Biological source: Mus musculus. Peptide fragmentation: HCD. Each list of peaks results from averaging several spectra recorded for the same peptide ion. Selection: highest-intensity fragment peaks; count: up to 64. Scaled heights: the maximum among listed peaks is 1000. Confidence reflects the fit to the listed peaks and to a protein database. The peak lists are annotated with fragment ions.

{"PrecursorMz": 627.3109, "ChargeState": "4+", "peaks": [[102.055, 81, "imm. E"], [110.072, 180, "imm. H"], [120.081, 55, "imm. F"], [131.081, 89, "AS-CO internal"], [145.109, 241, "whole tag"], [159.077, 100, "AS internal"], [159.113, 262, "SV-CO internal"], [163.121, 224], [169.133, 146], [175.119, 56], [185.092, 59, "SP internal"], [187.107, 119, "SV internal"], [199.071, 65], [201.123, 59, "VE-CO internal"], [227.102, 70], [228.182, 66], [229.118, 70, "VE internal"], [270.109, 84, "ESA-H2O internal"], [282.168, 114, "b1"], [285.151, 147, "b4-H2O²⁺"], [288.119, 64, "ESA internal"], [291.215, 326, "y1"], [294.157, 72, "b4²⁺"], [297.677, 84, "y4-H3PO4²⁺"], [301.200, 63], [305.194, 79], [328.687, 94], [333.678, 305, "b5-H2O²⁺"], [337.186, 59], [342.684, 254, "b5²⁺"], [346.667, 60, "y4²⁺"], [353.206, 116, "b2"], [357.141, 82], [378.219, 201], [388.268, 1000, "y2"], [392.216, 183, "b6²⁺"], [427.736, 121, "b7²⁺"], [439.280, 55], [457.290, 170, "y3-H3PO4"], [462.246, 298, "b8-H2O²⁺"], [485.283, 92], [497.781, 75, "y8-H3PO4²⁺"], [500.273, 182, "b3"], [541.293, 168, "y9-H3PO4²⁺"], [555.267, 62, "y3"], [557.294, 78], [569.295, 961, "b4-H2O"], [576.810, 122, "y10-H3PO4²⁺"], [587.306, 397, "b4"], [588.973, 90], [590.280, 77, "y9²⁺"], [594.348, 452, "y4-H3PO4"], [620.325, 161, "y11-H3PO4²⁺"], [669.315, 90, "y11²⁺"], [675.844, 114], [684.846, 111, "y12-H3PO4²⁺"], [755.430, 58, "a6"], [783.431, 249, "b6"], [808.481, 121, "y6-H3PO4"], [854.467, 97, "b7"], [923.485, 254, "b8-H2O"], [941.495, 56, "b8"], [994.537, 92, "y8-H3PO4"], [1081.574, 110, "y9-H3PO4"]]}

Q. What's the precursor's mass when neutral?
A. M = (m/z − 1.00728) × 4 = 2505.214 Da.

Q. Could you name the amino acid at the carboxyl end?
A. K, that is, lysine.

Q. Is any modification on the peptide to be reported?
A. Modified: yes (an iTRAQ 4-plex tag on the N-terminus, phosphorylation on S19 and an iTRAQ 4-plex tag on K21).

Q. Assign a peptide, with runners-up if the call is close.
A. [+144.1021]-HAFSPVASVESASGETLHS[+79.9663]PK[+144.1021]
Reliability: firm, 99%

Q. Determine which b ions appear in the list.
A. b1, b2, b3, b4, b5, b6, b7 and b8.

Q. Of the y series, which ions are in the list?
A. y1, y2, y3, y4, y9 and y11.

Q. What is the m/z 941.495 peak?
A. The peak at m/z 941.495 is b8: the first 8 residues (HAFSPVAS), charge 1+.